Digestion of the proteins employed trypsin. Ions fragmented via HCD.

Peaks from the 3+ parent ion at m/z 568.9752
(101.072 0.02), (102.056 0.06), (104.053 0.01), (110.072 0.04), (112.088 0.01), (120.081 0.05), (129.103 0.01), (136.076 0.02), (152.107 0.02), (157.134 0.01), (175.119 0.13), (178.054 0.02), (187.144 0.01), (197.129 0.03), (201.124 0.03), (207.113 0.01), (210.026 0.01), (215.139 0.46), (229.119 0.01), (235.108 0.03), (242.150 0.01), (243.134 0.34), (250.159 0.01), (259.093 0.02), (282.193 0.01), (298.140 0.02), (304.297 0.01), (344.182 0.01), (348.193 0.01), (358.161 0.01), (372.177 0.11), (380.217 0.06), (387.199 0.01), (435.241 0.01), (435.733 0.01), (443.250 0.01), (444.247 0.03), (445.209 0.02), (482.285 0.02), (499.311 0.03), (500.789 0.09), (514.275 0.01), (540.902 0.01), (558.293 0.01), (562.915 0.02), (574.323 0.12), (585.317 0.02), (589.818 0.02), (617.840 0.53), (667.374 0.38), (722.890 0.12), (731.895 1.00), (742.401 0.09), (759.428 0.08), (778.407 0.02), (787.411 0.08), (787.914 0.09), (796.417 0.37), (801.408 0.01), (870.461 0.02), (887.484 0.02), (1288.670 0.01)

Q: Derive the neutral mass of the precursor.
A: 1703.904 Da, i.e. (m/z − 1.00728) × 3.

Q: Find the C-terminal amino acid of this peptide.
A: Residue: arginine (R).

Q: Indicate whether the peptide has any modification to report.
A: No, none to report.

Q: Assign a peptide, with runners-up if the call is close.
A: LEEVSFLQPYPARR
Probability: 99%
Other candidates: none found

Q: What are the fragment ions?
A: 101.072 [immonium Q], 102.056 [immonium E], 112.088 [immonium R-NH3], 120.081 [immonium F], 136.076 [immonium Y], 175.119 [y1], 201.124 [int. EV-CO], 207.113 [int. SF-CO], 215.139 [a2], 229.119 [int. EV], 235.108 [int. SF], 242.150 [int. LQ], 243.134 [b2], 250.159 [y4++], 259.093 [int. EE], 344.182 [a3], 348.193 [int. SFL], 358.161 [int. EEV], 372.177 [b3], 380.217 [y6++], 435.733 [y7-NH3++], 444.247 [y7++], 482.285 [y4-NH3], 499.311 [y4], 500.789 [y8++], 574.323 [y9++], 585.317 [int. PYPAR], 617.840 [y10++], 667.374 [y11++], 722.890 [y12-H2O++], 731.895 [y12++], 742.401 [y6-NH3], 759.428 [y6], 787.411 [y13-H2O++], 787.914 [y13-H2O++ 13C], 796.417 [y13++], 870.461 [y7-NH3], 887.484 [y7]

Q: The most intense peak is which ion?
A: m/z 731.895: y12++, the last 12 residues (EVSFLQPYPARR), charge 2+.